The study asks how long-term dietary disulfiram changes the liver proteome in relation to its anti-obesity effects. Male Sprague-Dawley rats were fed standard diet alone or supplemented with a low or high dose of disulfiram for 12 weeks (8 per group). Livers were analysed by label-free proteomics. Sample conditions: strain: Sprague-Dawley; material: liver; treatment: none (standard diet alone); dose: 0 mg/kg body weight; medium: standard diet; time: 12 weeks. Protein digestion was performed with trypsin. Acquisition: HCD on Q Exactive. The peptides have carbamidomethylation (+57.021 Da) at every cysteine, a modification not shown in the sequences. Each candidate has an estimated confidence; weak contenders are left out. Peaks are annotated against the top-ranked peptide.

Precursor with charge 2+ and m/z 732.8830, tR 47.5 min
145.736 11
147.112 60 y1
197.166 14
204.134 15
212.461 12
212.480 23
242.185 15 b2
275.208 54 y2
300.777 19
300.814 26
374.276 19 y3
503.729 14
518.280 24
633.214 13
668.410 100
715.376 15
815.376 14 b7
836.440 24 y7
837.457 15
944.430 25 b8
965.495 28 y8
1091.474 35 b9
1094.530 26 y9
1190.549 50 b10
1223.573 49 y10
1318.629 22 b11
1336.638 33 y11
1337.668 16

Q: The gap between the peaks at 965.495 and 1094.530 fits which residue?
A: The spacing comes out at 129.035. That corresponds to glutamate (E), residue mass 129.043.

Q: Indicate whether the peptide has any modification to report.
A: No modification to report.

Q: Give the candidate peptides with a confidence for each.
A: KLEEEGEEFVKK (very strong)

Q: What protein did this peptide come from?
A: Sterol carrier protein 2 (Scp2, P11915), residues 443 to 454 (shared; other genes: 1).